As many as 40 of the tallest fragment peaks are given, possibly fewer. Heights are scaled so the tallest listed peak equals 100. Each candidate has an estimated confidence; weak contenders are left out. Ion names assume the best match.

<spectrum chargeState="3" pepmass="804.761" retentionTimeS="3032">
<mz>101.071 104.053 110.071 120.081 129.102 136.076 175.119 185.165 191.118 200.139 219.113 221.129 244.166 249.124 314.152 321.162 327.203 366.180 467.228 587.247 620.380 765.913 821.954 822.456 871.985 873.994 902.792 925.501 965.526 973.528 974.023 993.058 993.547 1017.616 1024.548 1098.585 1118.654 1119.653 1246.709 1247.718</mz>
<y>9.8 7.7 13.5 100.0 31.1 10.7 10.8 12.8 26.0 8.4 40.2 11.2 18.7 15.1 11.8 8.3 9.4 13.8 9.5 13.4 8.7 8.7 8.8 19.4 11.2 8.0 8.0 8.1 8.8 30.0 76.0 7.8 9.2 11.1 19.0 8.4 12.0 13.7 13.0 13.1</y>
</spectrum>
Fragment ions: 120.08 [immonium F]; 219.11 [b2]; 129.10 [y1-H2O]; 973.53 [y18^2]; 191.12 [a2]; 244.17 [y2]; 249.12 [FT internal]; 366.18 [b3]; 1119.65 [y10 M+1]; 587.25 [PCLASD internal]; 1247.72 [y11 M+1]; 1246.71 [y11]; 1118.65 [y10]; 314.15 [PCL internal]; 221.13 [FT-CO internal]; 1017.62 [y9]; 101.07 [immonium Q]; 467.23 [b4]; 327.20 [TKP internal]; 620.38 [y5]
Potential peptides:
1. FAFTPCLASDIQTGVQLFTKPK | highly likely
Modifications: none
Explained intensity: 60%
Neutral mass: 2411.261 Da
Residues whose order the peaks leave open: F1-A2, P5-I11, G14-L17, F18-K20, P21-K22

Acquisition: The sample material stems from Akkermansia muciniphila ATCC BAA-835. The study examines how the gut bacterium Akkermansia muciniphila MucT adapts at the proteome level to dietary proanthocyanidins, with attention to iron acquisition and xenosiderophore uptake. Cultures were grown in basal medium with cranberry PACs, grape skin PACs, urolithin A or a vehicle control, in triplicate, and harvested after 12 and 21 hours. The sample: strain: MucT (ATCC BAA-835); material: cells; medium: basal medium; treatment: vehicle control; time: 21 h. Enzyme used for proteolysis: trypsin. The instrument was Orbitrap Exploris 480, and the fragmentation method was HCD.